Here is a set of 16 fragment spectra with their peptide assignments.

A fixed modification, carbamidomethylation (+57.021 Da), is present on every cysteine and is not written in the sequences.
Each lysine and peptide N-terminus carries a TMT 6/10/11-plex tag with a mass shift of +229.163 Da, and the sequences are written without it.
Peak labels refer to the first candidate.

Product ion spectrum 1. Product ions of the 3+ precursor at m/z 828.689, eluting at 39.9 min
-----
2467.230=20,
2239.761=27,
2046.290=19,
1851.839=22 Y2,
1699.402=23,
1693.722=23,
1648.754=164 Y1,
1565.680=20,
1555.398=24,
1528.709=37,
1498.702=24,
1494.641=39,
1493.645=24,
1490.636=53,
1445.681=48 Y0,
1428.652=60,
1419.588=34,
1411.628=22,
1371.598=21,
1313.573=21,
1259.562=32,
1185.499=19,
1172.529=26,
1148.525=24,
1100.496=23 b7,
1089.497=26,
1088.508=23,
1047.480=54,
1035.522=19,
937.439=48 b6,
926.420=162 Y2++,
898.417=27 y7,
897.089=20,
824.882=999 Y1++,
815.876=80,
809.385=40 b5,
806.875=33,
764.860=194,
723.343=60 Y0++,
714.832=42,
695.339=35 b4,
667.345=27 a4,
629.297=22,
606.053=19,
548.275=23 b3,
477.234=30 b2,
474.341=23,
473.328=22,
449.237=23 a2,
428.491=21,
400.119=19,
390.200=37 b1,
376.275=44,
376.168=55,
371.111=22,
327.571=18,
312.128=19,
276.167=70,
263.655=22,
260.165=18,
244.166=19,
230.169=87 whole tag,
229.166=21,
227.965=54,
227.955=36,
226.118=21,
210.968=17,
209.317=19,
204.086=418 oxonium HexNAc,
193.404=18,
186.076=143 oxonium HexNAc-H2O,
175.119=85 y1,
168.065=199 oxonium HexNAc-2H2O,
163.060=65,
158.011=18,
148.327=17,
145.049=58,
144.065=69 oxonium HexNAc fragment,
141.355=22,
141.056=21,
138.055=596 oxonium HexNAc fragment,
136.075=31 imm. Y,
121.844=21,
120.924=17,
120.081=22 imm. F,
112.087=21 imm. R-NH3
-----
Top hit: CSAFNQYGNR plus an N-glycan near 1038 Da; its composition is open (fairly confident)

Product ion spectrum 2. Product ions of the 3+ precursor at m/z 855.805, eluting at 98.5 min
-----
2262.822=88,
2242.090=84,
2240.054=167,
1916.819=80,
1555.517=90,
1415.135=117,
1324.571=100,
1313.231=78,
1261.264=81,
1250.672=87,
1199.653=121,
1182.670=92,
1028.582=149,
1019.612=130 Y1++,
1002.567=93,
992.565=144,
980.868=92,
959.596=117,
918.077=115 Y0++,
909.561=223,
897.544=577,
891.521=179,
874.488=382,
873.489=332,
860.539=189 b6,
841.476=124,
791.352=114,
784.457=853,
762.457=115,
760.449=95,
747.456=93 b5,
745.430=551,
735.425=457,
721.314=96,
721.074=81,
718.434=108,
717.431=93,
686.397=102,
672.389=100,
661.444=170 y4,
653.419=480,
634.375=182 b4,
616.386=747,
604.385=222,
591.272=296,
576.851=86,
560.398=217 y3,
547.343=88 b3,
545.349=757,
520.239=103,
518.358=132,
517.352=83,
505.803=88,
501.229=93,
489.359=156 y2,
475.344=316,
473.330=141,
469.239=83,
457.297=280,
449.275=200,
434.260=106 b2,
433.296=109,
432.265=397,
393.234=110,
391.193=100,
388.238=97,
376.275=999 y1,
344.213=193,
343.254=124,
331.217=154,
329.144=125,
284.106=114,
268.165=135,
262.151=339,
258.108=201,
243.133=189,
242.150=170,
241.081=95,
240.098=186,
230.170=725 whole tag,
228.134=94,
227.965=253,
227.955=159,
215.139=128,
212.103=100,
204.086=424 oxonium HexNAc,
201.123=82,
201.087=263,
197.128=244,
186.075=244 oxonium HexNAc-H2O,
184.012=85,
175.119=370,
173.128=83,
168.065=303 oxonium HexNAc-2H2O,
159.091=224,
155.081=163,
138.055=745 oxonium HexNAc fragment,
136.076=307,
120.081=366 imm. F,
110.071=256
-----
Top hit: GFLSILSN(+730.26)LTAIK (fairly confident)
Taxon: Drosophila melanogaster

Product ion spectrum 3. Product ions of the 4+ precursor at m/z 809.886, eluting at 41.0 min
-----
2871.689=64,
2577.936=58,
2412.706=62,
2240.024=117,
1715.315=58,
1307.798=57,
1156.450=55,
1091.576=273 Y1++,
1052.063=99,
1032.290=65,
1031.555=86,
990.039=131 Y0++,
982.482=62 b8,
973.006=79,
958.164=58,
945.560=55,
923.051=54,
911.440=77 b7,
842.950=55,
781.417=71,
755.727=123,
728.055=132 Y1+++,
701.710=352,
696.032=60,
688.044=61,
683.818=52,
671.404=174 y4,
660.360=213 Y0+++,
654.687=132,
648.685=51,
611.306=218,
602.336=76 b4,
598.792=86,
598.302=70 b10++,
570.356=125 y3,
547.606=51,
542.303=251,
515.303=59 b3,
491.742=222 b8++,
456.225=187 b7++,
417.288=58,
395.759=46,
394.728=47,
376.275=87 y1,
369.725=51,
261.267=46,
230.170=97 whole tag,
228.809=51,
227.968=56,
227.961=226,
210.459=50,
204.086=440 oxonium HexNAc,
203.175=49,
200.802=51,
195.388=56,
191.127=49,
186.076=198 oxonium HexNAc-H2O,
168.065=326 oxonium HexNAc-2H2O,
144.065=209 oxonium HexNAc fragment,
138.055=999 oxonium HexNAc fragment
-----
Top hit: DAVSHGDAVN(+1257.45)ITGHK (fairly confident)
Taxon: Drosophila melanogaster

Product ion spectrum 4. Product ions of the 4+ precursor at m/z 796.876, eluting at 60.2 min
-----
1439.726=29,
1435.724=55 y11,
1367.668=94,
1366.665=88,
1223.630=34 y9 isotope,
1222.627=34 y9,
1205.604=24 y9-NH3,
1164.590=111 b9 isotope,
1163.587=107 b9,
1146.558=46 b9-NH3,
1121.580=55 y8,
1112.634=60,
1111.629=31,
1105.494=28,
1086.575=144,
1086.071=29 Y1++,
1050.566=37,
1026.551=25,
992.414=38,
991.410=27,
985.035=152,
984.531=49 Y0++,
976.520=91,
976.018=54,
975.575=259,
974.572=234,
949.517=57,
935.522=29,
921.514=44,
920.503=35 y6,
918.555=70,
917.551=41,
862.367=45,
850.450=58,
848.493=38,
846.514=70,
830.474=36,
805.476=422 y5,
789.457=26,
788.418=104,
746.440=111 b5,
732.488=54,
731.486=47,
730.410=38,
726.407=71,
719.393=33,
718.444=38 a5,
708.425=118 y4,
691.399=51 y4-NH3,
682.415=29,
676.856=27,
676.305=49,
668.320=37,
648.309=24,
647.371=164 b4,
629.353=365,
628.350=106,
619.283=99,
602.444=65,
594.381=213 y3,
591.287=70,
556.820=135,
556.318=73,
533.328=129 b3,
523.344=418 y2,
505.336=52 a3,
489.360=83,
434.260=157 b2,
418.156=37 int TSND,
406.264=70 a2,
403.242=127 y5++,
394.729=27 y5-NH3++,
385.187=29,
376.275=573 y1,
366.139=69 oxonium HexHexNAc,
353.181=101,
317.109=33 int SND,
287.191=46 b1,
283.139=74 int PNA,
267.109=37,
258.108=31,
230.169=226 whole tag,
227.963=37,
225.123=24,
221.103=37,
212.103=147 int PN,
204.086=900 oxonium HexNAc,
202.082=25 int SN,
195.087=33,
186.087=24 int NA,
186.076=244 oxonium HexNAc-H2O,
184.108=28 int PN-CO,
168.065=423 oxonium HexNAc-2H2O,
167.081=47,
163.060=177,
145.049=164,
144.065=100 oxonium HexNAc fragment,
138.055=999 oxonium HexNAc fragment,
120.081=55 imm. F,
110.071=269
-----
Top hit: GFVN(+1216.42)VTSNDPNAFK (fairly confident)
Taxon: Drosophila melanogaster

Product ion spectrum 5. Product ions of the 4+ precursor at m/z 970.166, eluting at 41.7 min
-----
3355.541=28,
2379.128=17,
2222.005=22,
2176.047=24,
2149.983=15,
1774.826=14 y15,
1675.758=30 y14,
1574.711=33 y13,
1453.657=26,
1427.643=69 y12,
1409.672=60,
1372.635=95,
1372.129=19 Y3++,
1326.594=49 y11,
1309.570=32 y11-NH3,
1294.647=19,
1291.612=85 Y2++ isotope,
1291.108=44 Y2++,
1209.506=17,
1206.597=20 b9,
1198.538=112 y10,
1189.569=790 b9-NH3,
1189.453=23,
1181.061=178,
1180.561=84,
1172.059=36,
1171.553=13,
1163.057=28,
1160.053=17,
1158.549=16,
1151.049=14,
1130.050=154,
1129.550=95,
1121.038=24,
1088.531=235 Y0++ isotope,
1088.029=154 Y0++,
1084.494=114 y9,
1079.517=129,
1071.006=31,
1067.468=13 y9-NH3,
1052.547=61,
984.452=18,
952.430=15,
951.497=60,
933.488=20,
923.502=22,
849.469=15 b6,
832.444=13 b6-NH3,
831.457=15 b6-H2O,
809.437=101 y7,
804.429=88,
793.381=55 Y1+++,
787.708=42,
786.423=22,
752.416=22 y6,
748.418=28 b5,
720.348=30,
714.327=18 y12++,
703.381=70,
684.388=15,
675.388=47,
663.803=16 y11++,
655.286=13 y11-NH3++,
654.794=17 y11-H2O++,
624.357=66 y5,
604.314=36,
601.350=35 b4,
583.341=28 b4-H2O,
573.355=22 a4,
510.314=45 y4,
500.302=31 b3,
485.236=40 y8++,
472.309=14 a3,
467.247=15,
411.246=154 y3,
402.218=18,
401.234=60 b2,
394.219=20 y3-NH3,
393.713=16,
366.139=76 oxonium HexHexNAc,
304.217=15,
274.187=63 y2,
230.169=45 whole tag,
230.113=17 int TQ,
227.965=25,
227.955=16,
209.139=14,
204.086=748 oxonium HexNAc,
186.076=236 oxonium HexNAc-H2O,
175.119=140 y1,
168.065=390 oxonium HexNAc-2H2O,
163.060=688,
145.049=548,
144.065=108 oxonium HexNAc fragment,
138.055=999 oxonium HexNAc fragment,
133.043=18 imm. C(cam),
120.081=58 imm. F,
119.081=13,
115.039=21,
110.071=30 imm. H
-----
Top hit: GNVTFTQNDCGQNVHVR + an N-glycan of composition HexNAc2Hex8 (+1702.581 Da) (site open) (fairly confident)

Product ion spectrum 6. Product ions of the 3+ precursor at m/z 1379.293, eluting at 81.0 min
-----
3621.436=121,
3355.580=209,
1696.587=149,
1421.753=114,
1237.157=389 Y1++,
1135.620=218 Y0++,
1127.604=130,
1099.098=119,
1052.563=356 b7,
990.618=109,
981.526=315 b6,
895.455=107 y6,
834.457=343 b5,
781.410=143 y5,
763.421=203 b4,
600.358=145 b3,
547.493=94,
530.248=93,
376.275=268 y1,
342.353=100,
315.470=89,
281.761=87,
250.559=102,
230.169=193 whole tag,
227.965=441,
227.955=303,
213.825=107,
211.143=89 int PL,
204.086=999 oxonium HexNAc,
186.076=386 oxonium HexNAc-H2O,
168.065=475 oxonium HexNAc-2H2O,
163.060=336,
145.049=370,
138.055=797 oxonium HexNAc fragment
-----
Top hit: ELQYAFAPLLN(+1864.63)STGCK with an M+1 precursor (fairly confident)
Taxon: Drosophila melanogaster

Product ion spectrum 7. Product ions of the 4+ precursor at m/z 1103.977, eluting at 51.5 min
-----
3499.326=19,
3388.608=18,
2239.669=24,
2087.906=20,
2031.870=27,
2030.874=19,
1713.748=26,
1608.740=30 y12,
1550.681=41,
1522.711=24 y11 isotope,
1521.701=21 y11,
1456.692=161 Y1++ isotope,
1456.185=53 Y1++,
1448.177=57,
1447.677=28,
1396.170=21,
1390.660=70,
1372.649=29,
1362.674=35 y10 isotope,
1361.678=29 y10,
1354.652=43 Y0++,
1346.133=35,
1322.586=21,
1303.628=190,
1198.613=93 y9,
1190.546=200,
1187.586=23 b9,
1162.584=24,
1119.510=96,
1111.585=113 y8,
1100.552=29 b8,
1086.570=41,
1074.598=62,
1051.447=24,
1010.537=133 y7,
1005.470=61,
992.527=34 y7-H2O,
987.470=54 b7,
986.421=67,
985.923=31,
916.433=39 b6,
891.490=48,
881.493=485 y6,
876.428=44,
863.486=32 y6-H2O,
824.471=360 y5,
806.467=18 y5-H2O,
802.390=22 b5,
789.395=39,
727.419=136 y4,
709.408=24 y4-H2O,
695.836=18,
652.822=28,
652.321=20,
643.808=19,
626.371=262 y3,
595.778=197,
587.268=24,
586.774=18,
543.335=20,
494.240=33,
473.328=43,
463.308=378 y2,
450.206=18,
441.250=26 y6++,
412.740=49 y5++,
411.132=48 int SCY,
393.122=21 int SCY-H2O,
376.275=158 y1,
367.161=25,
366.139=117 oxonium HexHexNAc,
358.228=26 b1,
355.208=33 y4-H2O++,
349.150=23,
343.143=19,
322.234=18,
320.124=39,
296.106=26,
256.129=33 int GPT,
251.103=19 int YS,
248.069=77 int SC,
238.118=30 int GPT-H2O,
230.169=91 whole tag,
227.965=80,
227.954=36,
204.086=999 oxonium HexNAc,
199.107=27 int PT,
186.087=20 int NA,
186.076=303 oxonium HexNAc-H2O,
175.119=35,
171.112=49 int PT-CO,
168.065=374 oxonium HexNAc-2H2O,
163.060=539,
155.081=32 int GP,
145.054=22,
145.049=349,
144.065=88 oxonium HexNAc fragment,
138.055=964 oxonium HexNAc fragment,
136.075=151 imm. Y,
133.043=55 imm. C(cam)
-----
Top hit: QN(+1702.58)NSENALSCYSTEGPTYSK with an M+2 precursor (fairly confident)

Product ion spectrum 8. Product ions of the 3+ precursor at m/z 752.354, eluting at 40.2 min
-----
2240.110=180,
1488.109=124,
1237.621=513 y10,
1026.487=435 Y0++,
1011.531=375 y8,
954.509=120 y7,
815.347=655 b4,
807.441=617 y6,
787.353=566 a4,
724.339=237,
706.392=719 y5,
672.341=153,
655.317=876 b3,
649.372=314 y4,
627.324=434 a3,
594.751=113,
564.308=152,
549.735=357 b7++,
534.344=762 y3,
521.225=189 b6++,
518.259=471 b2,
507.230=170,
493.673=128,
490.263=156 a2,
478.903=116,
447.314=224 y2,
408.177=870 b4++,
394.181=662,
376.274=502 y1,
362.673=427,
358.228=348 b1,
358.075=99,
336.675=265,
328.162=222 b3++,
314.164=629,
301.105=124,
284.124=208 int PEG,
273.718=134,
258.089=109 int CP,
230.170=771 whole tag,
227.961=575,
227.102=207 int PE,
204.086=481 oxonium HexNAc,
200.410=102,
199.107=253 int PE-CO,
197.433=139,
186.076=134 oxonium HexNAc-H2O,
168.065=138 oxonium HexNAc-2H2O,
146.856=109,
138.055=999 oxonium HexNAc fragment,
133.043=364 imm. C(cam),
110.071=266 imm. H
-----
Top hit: QCHCPEGFTGDSAK + O-linked sugar of composition HexNAc1 (+203.079 Da) (site open) (fairly confident)

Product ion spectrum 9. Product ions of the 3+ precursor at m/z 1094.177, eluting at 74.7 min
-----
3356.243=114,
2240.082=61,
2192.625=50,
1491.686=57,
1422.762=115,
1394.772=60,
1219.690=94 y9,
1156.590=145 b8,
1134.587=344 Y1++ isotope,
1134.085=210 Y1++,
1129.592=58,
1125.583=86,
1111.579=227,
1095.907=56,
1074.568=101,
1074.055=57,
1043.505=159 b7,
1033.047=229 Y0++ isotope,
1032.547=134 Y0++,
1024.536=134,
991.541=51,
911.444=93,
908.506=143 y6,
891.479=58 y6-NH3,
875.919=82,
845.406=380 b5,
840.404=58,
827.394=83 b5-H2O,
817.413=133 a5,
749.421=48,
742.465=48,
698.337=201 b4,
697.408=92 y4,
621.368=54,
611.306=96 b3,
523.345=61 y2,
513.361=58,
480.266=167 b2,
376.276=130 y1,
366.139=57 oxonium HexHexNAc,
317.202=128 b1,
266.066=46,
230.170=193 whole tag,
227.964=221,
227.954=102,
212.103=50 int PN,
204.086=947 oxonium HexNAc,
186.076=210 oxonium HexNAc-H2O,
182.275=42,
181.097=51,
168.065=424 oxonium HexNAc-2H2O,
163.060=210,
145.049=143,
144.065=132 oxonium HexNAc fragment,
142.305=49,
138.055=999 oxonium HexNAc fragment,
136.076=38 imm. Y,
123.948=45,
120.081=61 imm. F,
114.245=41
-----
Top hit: SYMSFPTLPN(+1216.42)SSFK (fairly confident)

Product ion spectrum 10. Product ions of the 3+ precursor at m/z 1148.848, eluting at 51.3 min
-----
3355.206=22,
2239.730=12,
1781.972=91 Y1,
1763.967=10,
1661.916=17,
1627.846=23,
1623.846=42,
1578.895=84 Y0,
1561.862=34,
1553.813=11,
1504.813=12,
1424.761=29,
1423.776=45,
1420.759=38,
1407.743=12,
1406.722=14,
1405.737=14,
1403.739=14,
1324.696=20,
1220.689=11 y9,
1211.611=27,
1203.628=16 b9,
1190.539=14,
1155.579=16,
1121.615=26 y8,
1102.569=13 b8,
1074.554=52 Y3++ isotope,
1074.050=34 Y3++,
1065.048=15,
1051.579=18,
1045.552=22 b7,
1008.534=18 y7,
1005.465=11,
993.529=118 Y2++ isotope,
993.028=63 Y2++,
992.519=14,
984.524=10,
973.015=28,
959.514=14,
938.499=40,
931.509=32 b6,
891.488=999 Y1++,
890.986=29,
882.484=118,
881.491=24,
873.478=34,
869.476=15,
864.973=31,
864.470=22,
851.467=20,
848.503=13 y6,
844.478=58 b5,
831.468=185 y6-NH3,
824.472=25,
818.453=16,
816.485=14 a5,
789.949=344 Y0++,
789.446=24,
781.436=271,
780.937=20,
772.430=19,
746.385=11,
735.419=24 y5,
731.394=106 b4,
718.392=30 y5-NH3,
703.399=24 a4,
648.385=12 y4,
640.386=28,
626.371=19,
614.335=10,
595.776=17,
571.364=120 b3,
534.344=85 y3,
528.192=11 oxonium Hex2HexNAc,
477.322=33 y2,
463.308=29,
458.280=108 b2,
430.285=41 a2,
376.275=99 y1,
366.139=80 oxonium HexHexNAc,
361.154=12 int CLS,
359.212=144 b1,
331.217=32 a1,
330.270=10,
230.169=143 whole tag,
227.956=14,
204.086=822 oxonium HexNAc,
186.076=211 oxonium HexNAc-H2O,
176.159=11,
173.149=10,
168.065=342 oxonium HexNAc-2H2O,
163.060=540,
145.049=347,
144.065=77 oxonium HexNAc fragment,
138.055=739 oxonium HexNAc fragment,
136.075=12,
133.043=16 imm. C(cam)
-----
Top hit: EVLCLSN(+1864.63)GTK with an M+1 precursor (fairly confident)

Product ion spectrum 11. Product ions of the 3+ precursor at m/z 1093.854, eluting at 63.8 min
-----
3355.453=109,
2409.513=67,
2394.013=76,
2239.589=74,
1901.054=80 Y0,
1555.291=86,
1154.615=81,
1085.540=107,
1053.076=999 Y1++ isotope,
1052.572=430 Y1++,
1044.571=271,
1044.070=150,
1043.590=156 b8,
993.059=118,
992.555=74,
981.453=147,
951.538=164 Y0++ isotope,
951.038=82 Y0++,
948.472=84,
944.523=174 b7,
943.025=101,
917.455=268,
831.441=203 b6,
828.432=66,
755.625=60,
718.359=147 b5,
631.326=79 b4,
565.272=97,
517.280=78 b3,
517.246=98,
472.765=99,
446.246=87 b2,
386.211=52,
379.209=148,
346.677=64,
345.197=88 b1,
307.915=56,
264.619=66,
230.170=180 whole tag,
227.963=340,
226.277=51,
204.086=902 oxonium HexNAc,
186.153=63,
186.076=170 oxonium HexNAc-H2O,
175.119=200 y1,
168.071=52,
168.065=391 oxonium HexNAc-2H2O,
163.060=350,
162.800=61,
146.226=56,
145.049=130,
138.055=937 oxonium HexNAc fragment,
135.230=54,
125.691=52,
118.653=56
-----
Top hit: DTANSLIVLGN(+1378.48)QSLAR (fairly confident)
Taxon: Drosophila melanogaster

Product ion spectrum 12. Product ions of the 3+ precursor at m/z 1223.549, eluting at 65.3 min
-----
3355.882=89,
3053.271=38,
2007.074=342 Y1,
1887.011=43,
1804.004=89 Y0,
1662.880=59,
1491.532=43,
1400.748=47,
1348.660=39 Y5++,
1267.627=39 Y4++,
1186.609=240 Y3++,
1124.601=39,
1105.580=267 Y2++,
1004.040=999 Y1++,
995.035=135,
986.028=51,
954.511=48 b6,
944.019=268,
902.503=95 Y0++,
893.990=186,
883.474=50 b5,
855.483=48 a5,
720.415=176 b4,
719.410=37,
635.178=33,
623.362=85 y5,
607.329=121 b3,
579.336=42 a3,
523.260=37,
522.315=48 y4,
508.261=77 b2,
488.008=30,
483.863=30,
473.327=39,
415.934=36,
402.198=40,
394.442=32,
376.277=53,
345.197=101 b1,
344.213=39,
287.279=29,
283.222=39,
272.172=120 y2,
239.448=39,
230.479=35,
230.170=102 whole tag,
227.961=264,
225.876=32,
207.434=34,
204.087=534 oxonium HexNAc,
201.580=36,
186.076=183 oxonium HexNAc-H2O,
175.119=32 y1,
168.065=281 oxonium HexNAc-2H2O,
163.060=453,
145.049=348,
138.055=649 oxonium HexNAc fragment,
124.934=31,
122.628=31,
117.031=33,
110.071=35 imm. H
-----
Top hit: DYVIYAN(+1864.63)LTHLPR (fairly confident)

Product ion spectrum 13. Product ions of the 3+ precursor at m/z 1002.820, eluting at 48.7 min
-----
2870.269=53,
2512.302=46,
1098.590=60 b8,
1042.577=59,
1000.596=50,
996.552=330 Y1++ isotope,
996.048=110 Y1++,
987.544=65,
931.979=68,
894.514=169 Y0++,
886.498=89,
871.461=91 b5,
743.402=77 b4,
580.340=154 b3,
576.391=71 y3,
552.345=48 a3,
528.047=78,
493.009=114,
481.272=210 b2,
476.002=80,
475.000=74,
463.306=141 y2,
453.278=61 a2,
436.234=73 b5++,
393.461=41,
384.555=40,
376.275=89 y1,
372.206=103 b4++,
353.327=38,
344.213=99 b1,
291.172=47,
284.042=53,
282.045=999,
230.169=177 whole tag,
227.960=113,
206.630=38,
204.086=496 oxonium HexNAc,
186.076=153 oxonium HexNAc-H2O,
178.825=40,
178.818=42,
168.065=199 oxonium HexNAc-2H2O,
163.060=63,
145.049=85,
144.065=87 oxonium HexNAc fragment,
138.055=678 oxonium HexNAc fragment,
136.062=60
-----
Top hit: NHVYQVAGN(+1216.42)LSK with an M+2 precursor (fairly confident)

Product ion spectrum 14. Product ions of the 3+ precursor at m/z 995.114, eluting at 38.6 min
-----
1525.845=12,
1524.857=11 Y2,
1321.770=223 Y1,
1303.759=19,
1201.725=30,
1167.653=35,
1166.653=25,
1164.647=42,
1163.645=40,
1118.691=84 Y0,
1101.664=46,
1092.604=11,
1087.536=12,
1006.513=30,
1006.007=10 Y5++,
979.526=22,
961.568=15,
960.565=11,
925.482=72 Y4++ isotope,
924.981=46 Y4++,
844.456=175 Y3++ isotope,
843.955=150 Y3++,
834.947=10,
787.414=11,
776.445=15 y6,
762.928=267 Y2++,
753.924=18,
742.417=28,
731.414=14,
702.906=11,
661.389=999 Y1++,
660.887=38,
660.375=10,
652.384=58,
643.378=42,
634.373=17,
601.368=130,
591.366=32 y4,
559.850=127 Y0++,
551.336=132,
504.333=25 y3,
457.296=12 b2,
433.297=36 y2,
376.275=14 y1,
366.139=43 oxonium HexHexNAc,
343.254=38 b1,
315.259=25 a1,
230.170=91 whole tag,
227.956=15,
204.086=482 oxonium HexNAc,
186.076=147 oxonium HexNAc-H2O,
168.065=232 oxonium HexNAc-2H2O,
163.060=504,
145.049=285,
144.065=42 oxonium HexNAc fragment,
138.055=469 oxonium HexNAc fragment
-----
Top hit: LN(+1864.63)ASAGK (fairly confident)

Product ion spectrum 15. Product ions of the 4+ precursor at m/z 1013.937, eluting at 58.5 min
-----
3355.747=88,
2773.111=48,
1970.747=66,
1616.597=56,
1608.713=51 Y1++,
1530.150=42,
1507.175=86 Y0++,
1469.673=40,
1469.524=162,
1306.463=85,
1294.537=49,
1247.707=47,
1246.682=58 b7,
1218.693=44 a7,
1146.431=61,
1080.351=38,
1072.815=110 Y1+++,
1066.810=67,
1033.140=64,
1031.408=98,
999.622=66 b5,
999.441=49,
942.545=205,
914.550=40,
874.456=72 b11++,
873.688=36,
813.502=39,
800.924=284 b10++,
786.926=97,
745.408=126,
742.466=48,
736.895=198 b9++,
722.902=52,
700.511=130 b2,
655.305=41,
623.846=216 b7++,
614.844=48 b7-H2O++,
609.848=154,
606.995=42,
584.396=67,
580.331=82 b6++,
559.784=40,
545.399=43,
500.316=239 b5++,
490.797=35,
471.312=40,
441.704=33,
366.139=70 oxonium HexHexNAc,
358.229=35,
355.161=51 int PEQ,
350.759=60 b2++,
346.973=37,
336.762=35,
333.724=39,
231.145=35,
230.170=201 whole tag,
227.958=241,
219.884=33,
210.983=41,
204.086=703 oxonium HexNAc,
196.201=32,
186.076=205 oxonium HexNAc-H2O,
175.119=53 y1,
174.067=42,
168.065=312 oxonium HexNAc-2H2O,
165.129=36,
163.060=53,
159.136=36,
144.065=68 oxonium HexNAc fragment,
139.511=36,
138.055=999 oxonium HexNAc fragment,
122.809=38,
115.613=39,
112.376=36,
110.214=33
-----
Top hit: LKPSDCSPEQFYCDESCYNR carrying about 1038 Da of N-glycan of unsettled composition, taking the precursor as the M+1 isotope peak (fairly confident)

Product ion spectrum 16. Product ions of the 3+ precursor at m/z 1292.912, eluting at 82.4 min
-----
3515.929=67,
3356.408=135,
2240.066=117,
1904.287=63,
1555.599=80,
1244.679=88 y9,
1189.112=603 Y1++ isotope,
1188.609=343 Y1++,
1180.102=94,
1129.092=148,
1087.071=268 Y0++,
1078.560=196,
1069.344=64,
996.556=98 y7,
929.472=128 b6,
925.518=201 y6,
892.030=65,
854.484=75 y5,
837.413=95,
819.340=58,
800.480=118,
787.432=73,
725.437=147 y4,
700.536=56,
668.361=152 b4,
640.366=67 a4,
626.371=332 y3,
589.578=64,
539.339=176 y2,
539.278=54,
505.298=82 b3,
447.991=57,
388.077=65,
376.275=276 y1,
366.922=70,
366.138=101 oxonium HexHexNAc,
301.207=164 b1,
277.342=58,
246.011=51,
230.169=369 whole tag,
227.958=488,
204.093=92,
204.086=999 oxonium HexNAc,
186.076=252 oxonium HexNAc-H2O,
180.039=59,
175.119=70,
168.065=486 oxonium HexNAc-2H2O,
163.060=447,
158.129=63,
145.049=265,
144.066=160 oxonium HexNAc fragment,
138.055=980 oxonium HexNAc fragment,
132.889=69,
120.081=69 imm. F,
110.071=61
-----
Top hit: AFGYFN(+1702.58)FTAAEVSYK with an M+1 precursor (fairly confident)
Taxon: Drosophila melanogaster

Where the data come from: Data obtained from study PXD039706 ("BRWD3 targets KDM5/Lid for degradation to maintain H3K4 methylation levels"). This one is from Drosophila melanogaster. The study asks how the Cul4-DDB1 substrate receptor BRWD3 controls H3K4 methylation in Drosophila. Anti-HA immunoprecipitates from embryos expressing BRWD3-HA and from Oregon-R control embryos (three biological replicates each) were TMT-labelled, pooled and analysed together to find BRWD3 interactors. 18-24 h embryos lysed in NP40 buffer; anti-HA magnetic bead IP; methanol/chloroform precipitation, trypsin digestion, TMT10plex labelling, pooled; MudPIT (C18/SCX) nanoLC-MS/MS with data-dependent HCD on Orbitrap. Recorded for this sample: material: embryos; time: 18-24 h after egg laying; extract: anti-HA immunoprecipitation; mixed conditions: BRWD3-HA IP and Oregon-R control IP, 3 replicates each. Enzymatic digestion was performed using trypsin. The peptide ions were fragmented by HCD; the mass spectrometer was Orbitrap Fusion.